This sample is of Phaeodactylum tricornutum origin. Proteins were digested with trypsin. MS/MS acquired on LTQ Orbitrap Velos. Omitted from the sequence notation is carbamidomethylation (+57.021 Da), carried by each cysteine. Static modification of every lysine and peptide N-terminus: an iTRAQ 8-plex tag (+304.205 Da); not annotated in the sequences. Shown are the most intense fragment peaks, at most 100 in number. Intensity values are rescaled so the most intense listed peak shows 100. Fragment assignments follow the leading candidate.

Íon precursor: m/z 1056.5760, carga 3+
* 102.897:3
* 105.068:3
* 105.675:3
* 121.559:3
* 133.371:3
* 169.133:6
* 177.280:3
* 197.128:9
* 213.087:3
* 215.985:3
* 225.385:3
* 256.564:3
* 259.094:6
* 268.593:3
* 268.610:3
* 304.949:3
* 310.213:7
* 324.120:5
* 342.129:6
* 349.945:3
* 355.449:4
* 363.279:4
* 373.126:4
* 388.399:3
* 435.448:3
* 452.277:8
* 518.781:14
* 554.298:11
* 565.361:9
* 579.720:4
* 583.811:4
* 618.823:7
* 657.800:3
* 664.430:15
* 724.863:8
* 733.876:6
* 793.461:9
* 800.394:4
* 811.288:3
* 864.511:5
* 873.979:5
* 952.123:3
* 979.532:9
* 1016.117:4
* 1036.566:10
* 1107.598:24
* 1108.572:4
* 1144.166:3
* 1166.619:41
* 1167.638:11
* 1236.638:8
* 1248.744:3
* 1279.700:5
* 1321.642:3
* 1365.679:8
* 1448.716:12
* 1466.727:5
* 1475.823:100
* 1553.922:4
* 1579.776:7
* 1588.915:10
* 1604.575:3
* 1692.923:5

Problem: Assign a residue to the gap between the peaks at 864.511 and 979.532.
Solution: Here the gap is 115.021, a match for aspartate (D) with its residue mass of 115.027.

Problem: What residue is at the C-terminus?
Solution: Arginine (R).

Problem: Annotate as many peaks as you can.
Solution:
m/z 169.133: PV-CO internal
m/z 197.128: PV internal
m/z 259.094: EE internal
m/z 310.213: LPV internal
m/z 452.277: b1
m/z 565.361: b2
m/z 583.811: y9²⁺
m/z 664.430: b3
m/z 864.511: b5
m/z 979.532: b6
m/z 1036.566: b7
m/z 1107.598: b8
m/z 1166.619: y9
m/z 1236.638: b9
m/z 1279.700: y10
m/z 1365.679: b10
m/z 1448.716: b11-H2O
m/z 1466.727: b11
m/z 1475.823: y12
m/z 1588.915: y13

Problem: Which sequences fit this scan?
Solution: FLVEADGAEETLLPVLPQLLTEYFR
Certainty: very high, 99%

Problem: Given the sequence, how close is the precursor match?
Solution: Error in ppm: -1.5 (calculated m/z 1056.5776).

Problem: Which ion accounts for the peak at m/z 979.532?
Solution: m/z 979.532 corresponds to b6, i.e. the first 6 residues (FLVEAD), charge 1+.